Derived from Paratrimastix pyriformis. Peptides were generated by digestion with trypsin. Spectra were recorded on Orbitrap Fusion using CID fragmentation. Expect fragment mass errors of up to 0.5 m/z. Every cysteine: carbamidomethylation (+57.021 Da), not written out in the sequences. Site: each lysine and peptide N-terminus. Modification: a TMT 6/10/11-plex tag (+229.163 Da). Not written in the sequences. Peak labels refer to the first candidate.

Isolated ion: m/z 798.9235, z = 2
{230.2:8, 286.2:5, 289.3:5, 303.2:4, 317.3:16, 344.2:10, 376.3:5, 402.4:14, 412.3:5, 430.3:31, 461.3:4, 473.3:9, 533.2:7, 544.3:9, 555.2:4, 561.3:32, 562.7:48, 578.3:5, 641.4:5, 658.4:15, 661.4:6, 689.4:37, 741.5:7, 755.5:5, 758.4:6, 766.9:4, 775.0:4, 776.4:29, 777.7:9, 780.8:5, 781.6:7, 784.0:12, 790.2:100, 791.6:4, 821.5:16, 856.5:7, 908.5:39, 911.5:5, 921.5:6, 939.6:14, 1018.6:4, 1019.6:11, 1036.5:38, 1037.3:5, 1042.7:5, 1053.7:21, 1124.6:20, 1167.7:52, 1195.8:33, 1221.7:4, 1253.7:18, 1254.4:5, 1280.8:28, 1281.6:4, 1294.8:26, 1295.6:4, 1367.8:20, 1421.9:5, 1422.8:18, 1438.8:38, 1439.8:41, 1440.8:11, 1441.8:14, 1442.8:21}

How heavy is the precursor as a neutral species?
With 1.00728 as the proton mass, (m/z − 1.00728) × 2 = 1595.832 Da.

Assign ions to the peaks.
[(303.2, "y2 +QR"), (473.3, "y4 +AV"), (544.3, "y5 +A"), (658.4, "y6 +N"), (821.5, "y7 +Y"), (908.5, "y8 +S"), (1036.5, "y9 +Q"), (1167.7, "y10 +M"), (1280.8, "y11 +L"), (317.3, "b1 +S"), (430.3, "b2 +L"), (561.3, "b3 +M"), (689.4, "b4 +Q"), (776.4, "b5 +S"), (939.6, "b6 +Y"), (1053.7, "b7 +N"), (1124.6, "b8 +A"), (1195.8, "b9 +A"), (1294.8, "b10 +V"), (1422.8, "b11 +Q"), (286.2, "y2-NH3"), (1018.6, "y9-H2O"), (1019.6, "y9-NH3"), (412.3, "b2-H2O"), (758.4, "b5-H2O"), (921.5, "b6-H2O"), (289.3, "a1"), (533.2, "a3"), (661.4, "a4"), (911.5, "a6"), (402.4, "y3 or a2"), (790.2, "p-H2O++"), (1281.6, "y11 iso1"), (1295.6, "b10 iso1")]

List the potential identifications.
#1 SLMQSYNAAVQR - 99%

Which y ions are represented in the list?
y2, y4, y5, y6, y7, y8, y9, y10 and y11.

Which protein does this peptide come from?
Cell division cycle protein 123 (PAPYR_4889, A0ABQ8UIP7), residues 103 to 114.

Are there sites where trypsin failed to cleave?
Missed cleavages: none.